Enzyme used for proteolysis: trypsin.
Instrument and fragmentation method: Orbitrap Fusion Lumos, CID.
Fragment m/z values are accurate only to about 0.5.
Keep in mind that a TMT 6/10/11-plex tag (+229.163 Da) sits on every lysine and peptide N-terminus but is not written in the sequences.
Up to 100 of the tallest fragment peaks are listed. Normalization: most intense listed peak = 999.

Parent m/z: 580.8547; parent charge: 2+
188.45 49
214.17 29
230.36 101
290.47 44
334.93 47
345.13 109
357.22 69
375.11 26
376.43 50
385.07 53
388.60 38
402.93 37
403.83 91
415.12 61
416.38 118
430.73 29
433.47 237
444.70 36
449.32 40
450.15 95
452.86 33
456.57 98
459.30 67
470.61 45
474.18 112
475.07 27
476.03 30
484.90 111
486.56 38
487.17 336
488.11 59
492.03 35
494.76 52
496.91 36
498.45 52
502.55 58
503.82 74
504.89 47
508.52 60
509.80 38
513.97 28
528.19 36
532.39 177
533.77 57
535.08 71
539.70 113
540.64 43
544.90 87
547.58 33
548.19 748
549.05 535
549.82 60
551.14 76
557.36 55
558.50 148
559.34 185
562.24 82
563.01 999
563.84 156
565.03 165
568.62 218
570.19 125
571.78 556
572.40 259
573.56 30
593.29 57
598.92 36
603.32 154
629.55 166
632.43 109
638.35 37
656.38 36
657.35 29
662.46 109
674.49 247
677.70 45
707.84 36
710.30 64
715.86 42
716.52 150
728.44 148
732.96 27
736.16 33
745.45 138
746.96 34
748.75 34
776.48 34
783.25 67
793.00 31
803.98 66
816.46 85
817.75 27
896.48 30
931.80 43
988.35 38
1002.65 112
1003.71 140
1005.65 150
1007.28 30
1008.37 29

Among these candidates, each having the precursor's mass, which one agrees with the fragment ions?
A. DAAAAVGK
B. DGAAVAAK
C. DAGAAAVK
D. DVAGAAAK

Answer: A (DAAAAVGK). b and y ions matched: 13 for A, 3 for B, 6 for C and 5 for D.

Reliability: 0.99
Explained peaks: 571.78 (precursor-18^2), 487.17 (b3), 674.49 (y5), 433.47 (y2), 532.39 (y3), 629.55 (b5), 603.32 (y4), 728.44 (b6), 558.50 (b4), 745.45 (y6), 416.38 (b2 or y2-17), 345.13 (b1), 816.46 (y7), 459.30 (a3), 488.11 (b3 M+1), 376.43 (y1)